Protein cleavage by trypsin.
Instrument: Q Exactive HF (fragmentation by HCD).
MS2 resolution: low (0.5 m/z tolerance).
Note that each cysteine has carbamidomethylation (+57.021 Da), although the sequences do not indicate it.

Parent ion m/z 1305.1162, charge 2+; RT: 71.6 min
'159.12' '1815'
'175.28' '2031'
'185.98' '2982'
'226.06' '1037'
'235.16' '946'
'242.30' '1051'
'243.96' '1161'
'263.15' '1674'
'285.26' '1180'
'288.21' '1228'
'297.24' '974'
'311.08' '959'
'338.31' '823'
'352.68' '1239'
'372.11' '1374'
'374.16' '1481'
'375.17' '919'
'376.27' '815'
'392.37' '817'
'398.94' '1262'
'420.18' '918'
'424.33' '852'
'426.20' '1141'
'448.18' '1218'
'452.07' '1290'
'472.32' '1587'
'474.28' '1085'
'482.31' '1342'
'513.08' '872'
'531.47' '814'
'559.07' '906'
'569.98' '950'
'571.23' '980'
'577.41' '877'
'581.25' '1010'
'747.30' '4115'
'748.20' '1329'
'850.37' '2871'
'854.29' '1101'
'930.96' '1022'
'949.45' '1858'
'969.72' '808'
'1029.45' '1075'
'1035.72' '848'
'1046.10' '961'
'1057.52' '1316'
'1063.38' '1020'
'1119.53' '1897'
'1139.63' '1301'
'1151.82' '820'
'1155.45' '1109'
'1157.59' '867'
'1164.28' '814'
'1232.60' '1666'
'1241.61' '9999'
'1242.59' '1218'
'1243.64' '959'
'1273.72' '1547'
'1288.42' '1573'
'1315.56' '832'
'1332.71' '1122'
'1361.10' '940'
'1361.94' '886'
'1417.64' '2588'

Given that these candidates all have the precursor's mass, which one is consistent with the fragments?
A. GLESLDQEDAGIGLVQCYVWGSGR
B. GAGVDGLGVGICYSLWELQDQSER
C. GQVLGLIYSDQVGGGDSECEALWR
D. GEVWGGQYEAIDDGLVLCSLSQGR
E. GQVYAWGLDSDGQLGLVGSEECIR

GQVYAWGLDSDGQLGLVGSEECIR, option E.

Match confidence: near certain, 99%
Ions assigned:
b2+ 185.98
y7+ 850.37
y13+ 1417.64
y10+ 1119.53
y8+ 949.45
imm(W) 159.12
y11+ 1232.60
y2+ 288.21
y3+ or b4+ 448.18
b3+ 285.26
y19++ 1046.10
a4+ 420.18